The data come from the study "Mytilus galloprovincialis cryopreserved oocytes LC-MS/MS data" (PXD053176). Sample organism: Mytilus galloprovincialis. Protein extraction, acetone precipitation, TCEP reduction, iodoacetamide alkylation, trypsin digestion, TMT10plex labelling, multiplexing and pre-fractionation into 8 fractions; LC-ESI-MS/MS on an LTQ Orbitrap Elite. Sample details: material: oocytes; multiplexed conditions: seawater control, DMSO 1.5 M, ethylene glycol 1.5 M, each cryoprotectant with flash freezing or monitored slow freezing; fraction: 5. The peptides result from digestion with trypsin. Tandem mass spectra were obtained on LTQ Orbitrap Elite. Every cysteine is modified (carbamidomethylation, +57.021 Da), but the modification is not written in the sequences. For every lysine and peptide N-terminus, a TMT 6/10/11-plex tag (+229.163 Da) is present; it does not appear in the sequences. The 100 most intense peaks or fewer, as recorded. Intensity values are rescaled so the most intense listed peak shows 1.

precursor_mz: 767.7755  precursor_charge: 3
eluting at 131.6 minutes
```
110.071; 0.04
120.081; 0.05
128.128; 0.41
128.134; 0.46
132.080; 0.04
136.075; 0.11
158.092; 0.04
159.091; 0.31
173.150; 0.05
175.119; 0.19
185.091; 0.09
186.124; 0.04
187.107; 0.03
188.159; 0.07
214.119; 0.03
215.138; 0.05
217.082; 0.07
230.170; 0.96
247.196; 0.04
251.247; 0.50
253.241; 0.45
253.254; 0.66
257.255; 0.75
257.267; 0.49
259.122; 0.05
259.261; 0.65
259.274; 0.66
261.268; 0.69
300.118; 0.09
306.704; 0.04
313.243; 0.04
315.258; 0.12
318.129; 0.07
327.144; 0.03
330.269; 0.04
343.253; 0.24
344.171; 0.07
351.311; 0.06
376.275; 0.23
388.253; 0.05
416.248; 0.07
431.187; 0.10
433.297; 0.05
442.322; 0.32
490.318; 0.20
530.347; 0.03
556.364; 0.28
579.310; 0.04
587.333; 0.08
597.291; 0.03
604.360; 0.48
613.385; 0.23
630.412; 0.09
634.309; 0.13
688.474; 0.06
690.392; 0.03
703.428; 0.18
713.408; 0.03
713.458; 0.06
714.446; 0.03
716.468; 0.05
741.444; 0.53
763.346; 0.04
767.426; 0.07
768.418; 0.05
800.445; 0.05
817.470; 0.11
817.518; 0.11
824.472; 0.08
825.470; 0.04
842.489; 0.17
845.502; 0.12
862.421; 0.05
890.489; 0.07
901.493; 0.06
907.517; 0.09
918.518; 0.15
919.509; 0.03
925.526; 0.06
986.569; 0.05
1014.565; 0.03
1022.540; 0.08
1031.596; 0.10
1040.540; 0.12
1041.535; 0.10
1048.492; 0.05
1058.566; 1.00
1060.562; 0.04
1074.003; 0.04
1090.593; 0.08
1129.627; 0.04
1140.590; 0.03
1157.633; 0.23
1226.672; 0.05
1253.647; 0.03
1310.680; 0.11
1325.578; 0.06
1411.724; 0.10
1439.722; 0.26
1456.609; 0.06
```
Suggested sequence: IVNGQTTDVILTNVNNK
Confidence: very strong, 99%
Mods: only the fixed ones
Calculated mass: 2300.3106 Da
Mass error: -2.6 ppm
Bonds covered: 15 of 16
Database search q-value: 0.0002
From protein: Hemicentin (MGAL_10B047027, A0A8B6FU41)
Protein positions: 1782-1798
Protein's organism: Mytilus galloprovincialis
Order not fixed by the main ion series: T7-D8
Assigned peaks: b8 1058.566 | tag ion 230.170 | b5 741.444 | y3 604.360 | reporter ion 128.134 | reporter ion 128.128 | b2 442.322 | b3 556.364 | b1 343.253 | b4 613.385 | b9 1157.633 | y1 376.275 | y2 490.318 | y4 703.428 | b6 842.489 | y6 918.518 | a1 315.258 | y5 817.470 | y7 1031.596 | internal-TTD-H2O 300.118 | y3-NH3 587.333 | internal-TTD 318.129 | b7-H2O 925.526 | y6-NH3 901.493 | y5-NH3 800.445
Likely co-fragmented peptide: KEEMGGYGEVESWWR, charge 3, m/z 767.71; its peaks: y1 175.119 | y4 634.309 | b2 716.468 | y5 763.346 | y6 862.421 | b6 1090.593 | b8 1310.680 | b9 1439.722